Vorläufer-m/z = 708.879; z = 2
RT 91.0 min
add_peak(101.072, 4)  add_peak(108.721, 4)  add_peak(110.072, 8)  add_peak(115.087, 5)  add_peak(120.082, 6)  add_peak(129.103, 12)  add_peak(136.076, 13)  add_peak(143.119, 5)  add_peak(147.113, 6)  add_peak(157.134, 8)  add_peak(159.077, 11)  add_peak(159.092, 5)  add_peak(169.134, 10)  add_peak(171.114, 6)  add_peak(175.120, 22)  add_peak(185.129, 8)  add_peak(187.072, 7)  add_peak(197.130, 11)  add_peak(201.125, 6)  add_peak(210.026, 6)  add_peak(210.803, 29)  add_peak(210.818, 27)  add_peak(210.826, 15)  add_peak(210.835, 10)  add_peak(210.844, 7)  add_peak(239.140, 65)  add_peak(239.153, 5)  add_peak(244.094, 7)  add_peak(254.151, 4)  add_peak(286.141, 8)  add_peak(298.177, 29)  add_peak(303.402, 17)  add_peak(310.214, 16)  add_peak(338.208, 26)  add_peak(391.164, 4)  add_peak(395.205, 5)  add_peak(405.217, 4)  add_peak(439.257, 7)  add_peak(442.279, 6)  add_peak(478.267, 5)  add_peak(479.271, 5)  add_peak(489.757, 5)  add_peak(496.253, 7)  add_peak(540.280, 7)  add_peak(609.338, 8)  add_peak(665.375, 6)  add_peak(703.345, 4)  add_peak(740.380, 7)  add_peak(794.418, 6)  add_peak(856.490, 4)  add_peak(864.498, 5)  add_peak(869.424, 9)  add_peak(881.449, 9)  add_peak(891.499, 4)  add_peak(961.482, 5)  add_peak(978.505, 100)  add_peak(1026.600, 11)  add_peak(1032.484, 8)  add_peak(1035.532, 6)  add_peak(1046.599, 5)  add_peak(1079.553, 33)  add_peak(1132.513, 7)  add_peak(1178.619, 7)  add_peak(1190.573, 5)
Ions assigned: 175.120 -> y1, 665.375 -> y5, 794.418 -> y6, 881.449 -> y7, 978.505 -> y8, 489.757 -> y8(2+), 1079.553 -> y9, 540.280 -> y9(2+), 1178.619 -> y10, 239.140 -> b2, 338.208 -> b3, 439.257 -> b4, 961.482 -> y8-NH3, 310.214 -> a3, 169.134 -> int. PV-CO, 197.130 -> int. PV, 201.125 -> int. VT, 286.141 -> int. TPS, 298.177 -> int. PVT, 101.072 -> Q immonium, 120.082 -> F immonium
Call: [Formyl]-IPVTPSESFQKR - medium, 80% / another sequence or form - very low, 20%
Observed mass: 1415.743 Da

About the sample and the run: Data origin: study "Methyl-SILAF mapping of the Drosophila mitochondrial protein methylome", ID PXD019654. The sample originates from Drosophila melanogaster. The sample was digested using trypsin. Method used for fragmentation: HCD.